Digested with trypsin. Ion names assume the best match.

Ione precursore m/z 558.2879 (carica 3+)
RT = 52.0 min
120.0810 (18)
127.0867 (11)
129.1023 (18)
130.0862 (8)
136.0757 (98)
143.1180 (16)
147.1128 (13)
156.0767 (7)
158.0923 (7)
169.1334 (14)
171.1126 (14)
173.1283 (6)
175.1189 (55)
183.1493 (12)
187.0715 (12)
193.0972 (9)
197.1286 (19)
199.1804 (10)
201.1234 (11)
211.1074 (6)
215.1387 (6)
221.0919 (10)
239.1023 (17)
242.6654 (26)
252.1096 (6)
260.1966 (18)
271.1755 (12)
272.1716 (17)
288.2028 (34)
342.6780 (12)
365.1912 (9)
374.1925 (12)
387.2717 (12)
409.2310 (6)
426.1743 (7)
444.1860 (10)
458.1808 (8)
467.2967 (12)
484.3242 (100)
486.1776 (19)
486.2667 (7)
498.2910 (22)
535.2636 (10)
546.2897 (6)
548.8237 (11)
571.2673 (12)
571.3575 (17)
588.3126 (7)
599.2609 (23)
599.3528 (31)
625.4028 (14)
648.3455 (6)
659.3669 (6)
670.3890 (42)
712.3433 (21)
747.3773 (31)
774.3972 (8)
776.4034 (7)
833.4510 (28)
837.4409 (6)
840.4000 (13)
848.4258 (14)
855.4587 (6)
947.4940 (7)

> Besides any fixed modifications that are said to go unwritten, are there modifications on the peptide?
Modified: yes (oxidation on M2).

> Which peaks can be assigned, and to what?
- 175.1189: y1+ +R
- 288.2028: y2+ +I
- 387.2717: y3+ +V
- 484.3242: y4+ +P
- 242.6654: y4++
- 670.3890: y6+ +GE
- 833.4510: y7+ +Y
- 486.1776: b4+
- 599.2609: b5+ +L
- 712.3433: b6+ +L
- 840.4000: b7+ +Q
- 158.0923: y1-NH3+
- 271.1755: y2-NH3+
- 467.2967: y4-NH3+
- 535.2636: b5-CH4SO+
- 648.3455: b6-CH4SO+
- 776.4034: b7-CH4SO+
- 458.1808: a4+
- 571.2673: a5+
- 169.1334: int. PV-CO
- 187.0715: int. GE
- 193.0972: int. YG-CO
- 197.1286: int. PV
- 221.0919: int. YG
- 252.1096: int. NH
- 365.1912: int. NHL
- 136.0757: imm. Y

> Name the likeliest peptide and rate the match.
SM[Oxidation]NHLLQYGEPVIR, almost certain, 99%

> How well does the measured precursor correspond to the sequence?
Calculation gives m/z 558.2874, hence an error of +1.0 ppm.

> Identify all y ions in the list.
y1, y2, y3, y4, y6 and y7.

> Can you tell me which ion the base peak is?
m/z 484.3242 represents y4+, namely the last 4 residues (PVIR), charge 1+.